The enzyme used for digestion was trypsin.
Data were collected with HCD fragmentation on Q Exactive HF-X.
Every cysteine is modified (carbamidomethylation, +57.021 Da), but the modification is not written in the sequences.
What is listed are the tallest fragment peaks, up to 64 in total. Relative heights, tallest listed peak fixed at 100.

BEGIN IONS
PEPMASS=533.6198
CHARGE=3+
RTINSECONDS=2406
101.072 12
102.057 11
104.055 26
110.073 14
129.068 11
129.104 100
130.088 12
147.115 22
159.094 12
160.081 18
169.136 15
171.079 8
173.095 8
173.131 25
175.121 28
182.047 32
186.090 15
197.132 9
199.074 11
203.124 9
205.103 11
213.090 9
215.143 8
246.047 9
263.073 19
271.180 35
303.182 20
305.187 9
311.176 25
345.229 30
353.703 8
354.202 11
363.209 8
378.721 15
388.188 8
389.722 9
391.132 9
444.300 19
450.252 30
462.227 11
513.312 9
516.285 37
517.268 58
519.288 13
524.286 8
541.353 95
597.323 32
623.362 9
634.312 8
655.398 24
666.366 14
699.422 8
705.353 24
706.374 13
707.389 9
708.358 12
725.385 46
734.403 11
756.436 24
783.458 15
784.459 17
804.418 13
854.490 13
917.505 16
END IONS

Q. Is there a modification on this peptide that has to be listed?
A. No reportable modification.

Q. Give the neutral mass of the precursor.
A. Evaluating 3 × (m/z − 1.00728) gives 1597.838 Da.

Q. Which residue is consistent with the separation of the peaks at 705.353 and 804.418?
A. With a residue mass of 99.068, valine (V) matches the gap of 99.065.

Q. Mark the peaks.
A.
101.072 → imm Q
102.057 → imm E
104.055 → imm M
110.073 → imm H
129.104 → y1-H2O
130.088 → y1-NH3
147.115 → y1
205.103 → a2
450.252 → y9-H2O(2+)
519.288 → y5
634.312 → y6
705.353 → y7
734.403 → y14(2+)
804.418 → y8
917.505 → y9

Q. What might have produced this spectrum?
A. MTAQHILVADEATAK (99%)
Probably mixed in: EGLKNVTAGANPVGIR (3+), giving y1 175.121, y3 345.229, y4 444.300, y5 541.353, y6 655.398, y8 783.458, y9 854.490